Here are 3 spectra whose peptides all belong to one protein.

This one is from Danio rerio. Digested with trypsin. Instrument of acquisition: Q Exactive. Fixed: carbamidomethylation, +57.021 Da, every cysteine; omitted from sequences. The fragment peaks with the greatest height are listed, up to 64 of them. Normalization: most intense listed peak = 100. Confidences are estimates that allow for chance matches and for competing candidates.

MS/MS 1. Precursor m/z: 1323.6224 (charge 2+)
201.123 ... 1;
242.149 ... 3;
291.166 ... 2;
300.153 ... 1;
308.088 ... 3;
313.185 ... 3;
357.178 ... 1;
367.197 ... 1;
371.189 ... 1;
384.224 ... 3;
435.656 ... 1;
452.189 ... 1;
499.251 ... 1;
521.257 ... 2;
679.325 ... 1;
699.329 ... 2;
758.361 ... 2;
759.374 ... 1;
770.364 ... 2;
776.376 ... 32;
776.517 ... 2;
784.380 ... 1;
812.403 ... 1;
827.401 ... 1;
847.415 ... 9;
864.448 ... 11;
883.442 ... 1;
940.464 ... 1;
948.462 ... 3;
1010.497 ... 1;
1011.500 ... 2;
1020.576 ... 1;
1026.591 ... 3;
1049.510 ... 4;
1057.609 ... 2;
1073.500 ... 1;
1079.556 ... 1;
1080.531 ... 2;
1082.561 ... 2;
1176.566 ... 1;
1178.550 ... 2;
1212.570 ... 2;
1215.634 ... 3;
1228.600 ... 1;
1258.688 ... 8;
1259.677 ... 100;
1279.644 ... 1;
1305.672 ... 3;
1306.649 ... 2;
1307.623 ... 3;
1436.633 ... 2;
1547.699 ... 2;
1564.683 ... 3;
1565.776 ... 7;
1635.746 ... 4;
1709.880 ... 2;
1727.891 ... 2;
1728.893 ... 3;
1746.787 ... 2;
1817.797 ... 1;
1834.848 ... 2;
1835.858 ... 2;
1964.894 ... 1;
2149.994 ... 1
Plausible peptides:
1. LQAALDAEAQAQEEETTAPGTTEGSK (prob. 99%)
What each peak is: 776.376 -> y8; 847.415 -> y9; 1049.510 -> y11; 1635.746 -> y16; 313.185 -> b3; 242.149 -> b2; 948.462 -> y10; 384.224 -> b4; 1564.683 -> y15; 1835.858 -> y18 iso1; 1011.500 -> b10; 1082.561 -> b11; 758.361 -> y8-H2O; 1547.699 -> y15-NH3; 1178.550 -> y12; 1436.633 -> y14; 1834.848 -> y18; 521.257 -> y5; 1746.787 -> y17-NH3; 291.166 -> y3; 883.442 -> b9; 812.403 -> b8; 367.197 -> b4-NH3; 1817.797 -> y18-NH3; 300.153 -> int(ALD); 679.325 -> y7; 371.189 -> int(AALD); 357.178 -> int(PGTT)

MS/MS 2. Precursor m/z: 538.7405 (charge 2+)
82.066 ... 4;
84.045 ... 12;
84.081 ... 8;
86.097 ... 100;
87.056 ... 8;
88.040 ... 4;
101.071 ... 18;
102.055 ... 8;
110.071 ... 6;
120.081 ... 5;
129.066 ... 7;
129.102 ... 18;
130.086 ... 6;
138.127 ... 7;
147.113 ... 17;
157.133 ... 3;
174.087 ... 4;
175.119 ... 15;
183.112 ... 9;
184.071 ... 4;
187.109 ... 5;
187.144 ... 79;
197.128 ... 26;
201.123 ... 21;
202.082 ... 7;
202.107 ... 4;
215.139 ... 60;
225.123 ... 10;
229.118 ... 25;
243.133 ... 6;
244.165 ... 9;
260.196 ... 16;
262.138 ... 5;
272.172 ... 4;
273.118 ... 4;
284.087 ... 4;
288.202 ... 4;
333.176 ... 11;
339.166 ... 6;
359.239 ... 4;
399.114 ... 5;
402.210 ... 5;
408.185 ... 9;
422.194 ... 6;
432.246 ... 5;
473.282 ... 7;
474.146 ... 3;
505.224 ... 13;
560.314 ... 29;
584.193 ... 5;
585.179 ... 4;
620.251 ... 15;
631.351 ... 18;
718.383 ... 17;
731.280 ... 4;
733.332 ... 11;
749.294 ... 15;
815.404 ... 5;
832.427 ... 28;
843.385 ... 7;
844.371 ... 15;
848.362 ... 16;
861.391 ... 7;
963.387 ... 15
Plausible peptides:
1. IDVEDGDADK (prob. 99%)
What each peak is: 86.097 -> imm(L/I); 229.118 -> b2; 201.123 -> a2; 129.102 -> y1-H2O; 147.113 -> y1; 848.362 -> y8; 620.251 -> y6; 963.387 -> y9; 749.294 -> y7; 505.224 -> y5; 84.045 -> imm(E-H2O); 333.176 -> y3; 84.081 -> imm(K-NH3); 102.055 -> imm(E); 130.086 -> y1-NH3; 262.138 -> y2; 731.280 -> y7-H2O; 88.040 -> imm(D)
Probable co-eluting peptide: EINSASNALR (2+, m/z 537.78): 175.119 -> y1; 243.133 -> b2; 288.202 -> y2; 359.239 -> y3; 473.282 -> y4; 560.314 -> y5; 631.351 -> y6; 718.383 -> y7; 832.427 -> y8

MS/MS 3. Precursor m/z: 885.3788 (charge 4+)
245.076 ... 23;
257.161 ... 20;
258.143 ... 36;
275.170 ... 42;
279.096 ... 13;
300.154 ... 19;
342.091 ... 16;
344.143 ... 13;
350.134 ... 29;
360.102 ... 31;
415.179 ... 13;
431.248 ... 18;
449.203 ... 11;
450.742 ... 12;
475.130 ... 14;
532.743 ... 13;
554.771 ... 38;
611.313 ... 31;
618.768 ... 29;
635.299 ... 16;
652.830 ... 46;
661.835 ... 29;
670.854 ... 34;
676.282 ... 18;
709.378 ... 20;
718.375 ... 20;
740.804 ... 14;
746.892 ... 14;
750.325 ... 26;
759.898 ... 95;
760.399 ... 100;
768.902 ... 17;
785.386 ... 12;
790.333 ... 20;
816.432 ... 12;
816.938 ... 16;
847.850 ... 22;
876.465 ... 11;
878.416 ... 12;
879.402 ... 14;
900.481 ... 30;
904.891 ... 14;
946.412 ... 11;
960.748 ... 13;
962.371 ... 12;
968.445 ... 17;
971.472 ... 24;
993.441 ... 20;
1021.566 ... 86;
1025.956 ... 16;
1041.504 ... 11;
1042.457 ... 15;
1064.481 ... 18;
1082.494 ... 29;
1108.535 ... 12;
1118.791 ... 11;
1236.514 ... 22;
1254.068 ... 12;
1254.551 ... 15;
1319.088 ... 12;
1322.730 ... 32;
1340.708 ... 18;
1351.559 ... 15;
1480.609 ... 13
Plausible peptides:
1. ALDDEDDEEDDIIDKIDVEDGDADKDSSADQK (prob. 99%)
What each peak is: 275.170 -> y2; 258.143 -> y2-NH3; 360.102 -> int(DDE); 1082.494 -> y20 2+; 618.768 -> y12 2+; 750.325 -> y7; 1236.514 -> y12; 847.850 -> y16 2+; 257.161 -> y2-H2O; 993.441 -> y9; 790.333 -> y15 2+; 300.154 -> b3; 1064.481 -> y10; 676.282 -> y13 2+; 968.445 -> y18 2+; 1025.956 -> y19 2+; 342.091 -> int(DDE-H2O); 635.299 -> y6; 1351.559 -> y13; 475.130 -> int(DDED); 740.804 -> y14 2+; 879.402 -> y24 3+; 532.743 -> y10 2+; 344.143 -> int(LDD); 1480.609 -> y14; 960.748 -> y26 3+; 415.179 -> b4; 878.416 -> y8; 1254.068 -> y23 2+; 1118.791 -> y30 3+

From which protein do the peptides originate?
Heterogeneous nuclear ribonucleoprotein U (hnrnpub, Q5RHQ7).

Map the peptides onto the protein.
LQAALDAEAQAQEEETTAPGTTEGSK (36-61), ALDDEDDEEDDIIDKIDVEDGDADKDSSADQK (127-158), IDVEDGDADK (142-151).

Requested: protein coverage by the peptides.
They account for 58 of the protein's 796 residues (7%).